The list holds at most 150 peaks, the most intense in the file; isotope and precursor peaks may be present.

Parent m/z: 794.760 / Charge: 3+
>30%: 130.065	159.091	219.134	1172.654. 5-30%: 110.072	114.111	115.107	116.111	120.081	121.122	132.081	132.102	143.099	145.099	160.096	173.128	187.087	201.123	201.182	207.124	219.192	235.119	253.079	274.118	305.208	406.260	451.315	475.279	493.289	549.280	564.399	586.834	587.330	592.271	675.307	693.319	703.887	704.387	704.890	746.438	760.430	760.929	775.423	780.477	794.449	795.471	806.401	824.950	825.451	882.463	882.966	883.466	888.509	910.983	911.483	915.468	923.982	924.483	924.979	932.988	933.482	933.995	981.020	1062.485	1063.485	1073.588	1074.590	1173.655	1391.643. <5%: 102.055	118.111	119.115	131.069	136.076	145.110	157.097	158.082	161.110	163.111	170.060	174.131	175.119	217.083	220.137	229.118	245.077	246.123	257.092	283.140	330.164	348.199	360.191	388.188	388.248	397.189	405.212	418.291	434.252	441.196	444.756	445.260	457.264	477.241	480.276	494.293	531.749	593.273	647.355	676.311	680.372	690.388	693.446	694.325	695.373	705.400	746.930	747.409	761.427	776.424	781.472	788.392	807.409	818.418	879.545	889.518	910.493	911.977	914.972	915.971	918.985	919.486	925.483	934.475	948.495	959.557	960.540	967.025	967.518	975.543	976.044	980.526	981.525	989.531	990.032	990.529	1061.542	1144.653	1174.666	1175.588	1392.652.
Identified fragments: immonium E (102.055) | immonium H (110.072) | reporter (114.111) | reporter (115.107) | reporter (116.111) | reporter (118.111) | reporter (119.115) | reporter (121.122) | y1 (132.102) | immonium W (159.091) | immonium W isotope (160.096) | y2-H2O (201.123) | int PH-CO (207.124) | int DT (217.083) | y2 (219.134) | y2 isotope (220.137) | int PH (235.119) | int ED (245.077) | int WS-CO (246.123) | int WS (274.118) | int PGQ (283.140) | int DTL (330.164) | y3 (405.212) | b1 (406.260) | b2-H2O (475.279) | b2 (493.289) | b2 isotope (494.293) | int PHIED (592.271) | int PHIED isotope (593.273) | int PHIEDT (693.319) | int PHIEDT isotope (694.325) | b11-NH3(2+) (695.373) | b11(2+) (703.887) | b11(2+) isotope (704.387) | b11(2+) 2nd isotope (704.890) | b12(2+) (760.430) | b12(2+) isotope (760.929) | b12(2+) 2nd isotope (761.427) | b5 (775.423) | b5 isotope (776.424) | b13(2+) (824.950) | b13(2+) isotope (825.451) | b14(2+) (882.463) | b14(2+) isotope (882.966) | b14(2+) 2nd isotope (883.466) | b6 (888.509) | b6 isotope (889.518) | b15-H2O(2+) (923.982) | b15-H2O(2+) isotope (924.483) | b15-H2O(2+) 2nd isotope (924.979) | b15-H2O(2+) 3rd isotope (925.483) | b15(2+) (932.988) | b15(2+) isotope (933.482) | b16-H2O(2+) (980.526) | b16-NH3(2+) (981.020) | b16-NH3(2+) isotope (981.525) | b16(2+) (989.531) | b16(2+) isotope (990.032) | b16(2+) 2nd isotope (990.529) | b8 (1073.588) | b8 isotope (1074.590) | b9 (1172.654) | b9 isotope (1173.655) | b9 2nd isotope (1174.666)
Candidate: [iTRAQ8plex]-TSPGQLANVPHIEDTLWSI (prob. 99%)
Modifications: an iTRAQ 8-plex tag on the N-terminus; Molecular formula: C100[13C]7H168N27[15N]O33; Calculated mass: 2381.2534 Da; Share of listed intensity explained: 62%; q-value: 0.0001; Neutral mass: 2381.258 Da; Termini: one end was not made by the enzyme

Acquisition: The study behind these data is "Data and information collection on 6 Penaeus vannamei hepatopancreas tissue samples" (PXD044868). Source species: Penaeus vannamei. Recorded for this sample: material: hepatopancreas; treatment: white spot syndrome virus infection; time: 12 h post infection. The digest was prepared with trypsin. Acquisition instrument: Q Exactive HF.